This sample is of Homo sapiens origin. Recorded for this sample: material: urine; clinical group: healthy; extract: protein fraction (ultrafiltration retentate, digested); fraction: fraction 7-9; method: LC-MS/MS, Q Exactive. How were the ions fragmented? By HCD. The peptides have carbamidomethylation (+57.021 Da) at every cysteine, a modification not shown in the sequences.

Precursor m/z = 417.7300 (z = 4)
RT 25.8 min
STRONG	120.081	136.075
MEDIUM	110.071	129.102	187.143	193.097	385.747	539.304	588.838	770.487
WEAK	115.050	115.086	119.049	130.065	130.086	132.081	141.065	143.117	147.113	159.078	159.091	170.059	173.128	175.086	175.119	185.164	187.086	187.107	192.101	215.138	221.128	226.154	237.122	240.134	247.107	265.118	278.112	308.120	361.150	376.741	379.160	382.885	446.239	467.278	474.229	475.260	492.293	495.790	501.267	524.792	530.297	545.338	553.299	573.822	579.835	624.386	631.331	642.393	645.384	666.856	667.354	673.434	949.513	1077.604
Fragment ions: 115.05 is b2 | 129.10 is y1-H2O | 130.09 is y1-NH3 | 136.08 is imm(Y) | 147.11 is y1 | 187.11 is int VS | 187.14 is int TL-CO | 215.14 is int TL | 226.15 is int PK | 237.12 is int YT-CO | 247.11 is int YT-H2O | 265.12 is int YT | 278.11 is b3 | 361.15 is b4-H2O | 376.74 is y6-H2O++ | 379.16 is b4 | 385.75 is y6++ | 446.24 is int GYPK | 467.28 is y7++ | 474.23 is b5-H2O | 495.79 is y8++ | 530.30 is y9-H2O++ | 539.30 is y9++ | 545.34 is y4 | 579.84 is y10-H2O++ | 588.84 is y10++ | 631.33 is b12-H2O++ | 645.38 is y11++ | 673.43 is y5 | 770.49 is y6 | 1077.60 is y9
Peptide matches:
#1 GGYTLVSGYPKRLEK - 90%
Calculated monoisotopic mass: 1666.9043 Da | Error: -8.0 ppm | Explained intensity: 64% | Organism: Homo sapiens | Observed mass: 1666.891 Da | Order not shown by the fragments: R12-E14